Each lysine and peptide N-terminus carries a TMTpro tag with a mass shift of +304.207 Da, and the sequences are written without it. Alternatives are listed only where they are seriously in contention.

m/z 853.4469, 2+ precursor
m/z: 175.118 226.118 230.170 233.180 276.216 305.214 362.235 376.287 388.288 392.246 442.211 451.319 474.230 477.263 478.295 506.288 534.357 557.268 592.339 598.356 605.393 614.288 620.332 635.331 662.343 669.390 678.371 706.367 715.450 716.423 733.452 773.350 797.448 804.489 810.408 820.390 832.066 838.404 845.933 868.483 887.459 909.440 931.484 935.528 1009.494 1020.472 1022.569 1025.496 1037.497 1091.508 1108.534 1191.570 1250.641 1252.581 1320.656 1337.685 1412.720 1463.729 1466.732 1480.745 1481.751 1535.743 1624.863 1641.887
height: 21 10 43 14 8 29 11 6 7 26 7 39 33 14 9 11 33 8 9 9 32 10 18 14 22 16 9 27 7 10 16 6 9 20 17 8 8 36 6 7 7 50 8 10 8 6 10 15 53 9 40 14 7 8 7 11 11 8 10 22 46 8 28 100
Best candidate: SNNSMAQAM(ox)K
How sure: 99%
Next best: none
Theoretical neutral mass: 1704.8784 Da; Precursor error: +0.5 ppm; Share of listed intensity explained: 47%; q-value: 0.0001; Protein match: Charged multivesicular body protein 2a (Chmp2a, Q9DB34); Organism: Mus musculus; Neutral mass: 1704.879 Da; Order not shown by the fragments: S4-M5
Peak identities: intact tag 305.214, b1 392.246, y1 451.319, a2 478.295, b2 506.288, y2-CH4SO 534.357, a3 592.339, y2 598.356, y3-CH4SO 605.393, b3 620.332, y3 669.390, y4-CH4SO 733.452, y4 797.448, y5-CH4SO 804.489, a5 810.408, b5-H2O 820.390, b5 838.404, y5 868.483, b6 909.440, y6-CH4SO 935.528, b7-NH3 1020.472, b7 1037.497, b8-NH3 1091.508, b8 1108.534, b9-CH4SO 1191.570, y9-CH4SO 1250.641

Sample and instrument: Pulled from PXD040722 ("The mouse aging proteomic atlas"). The sample comes from Mus musculus. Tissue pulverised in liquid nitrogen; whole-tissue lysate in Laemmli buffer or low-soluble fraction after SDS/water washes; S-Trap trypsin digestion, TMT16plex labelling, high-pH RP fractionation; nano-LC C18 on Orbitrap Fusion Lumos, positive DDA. Cleaved with trypsin. Acquisition instrument: Orbitrap Fusion Lumos.